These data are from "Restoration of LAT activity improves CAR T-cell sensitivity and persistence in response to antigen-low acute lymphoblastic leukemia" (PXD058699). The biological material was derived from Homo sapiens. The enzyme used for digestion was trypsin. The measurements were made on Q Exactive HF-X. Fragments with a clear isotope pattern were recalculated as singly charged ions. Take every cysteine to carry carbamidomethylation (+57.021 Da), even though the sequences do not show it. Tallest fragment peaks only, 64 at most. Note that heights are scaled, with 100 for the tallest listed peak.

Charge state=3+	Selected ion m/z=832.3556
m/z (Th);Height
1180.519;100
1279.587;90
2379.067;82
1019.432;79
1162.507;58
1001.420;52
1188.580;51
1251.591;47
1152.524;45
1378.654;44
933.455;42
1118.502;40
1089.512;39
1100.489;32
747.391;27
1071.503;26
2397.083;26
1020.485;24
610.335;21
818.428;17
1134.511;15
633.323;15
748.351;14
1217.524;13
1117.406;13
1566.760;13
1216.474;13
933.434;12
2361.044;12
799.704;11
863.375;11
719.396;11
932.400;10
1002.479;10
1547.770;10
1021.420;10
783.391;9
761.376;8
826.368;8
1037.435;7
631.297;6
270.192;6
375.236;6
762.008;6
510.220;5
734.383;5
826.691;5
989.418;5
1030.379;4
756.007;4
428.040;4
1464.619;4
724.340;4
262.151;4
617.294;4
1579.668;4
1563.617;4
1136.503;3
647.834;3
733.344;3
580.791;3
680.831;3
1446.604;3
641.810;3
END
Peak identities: {"262.151": "y2", "270.192": "b2", "375.236": "y3", "510.220": "y9-H3PO4 2+", "610.335": "b5", "631.297": "b11-H2O 2+", "633.323": "y5", "680.831": "b12-H2O 2+", "719.396": "a6", "724.340": "b13-H2O 2+", "733.344": "b13 2+", "747.391": "b6", "748.351": "y6", "799.704": "precursor-H3PO4 3+", "818.428": "b7", "863.375": "y7", "932.400": "y8-H3PO4", "933.455": "b8", "1002.479": "b9-H2O", "1019.432": "y9-H3PO4", "1020.485": "b9", "1030.379": "y8", "1117.406": "y9", "1118.502": "y10-H3PO4", "1152.524": "a10", "1162.507": "b10-H2O", "1180.519": "b10", "1216.474": "y10", "1251.591": "a11", "1279.587": "b11", "1378.654": "b12", "1464.619": "y13-H3PO4", "1579.668": "y14-H3PO4"}
Peptide: RLPQDHADSCVVSS(+79.97)DDEELSR, 98%
PTMs: phosphorylation on S14
Molecular formula: C96H156N31O43PS
Theoretical neutral mass: 2494.0432 Da
Precursor error: +0.7 ppm
Share of listed intensity explained: 62%
Bonds covered: 15 of 20
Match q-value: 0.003
Species: Homo sapiens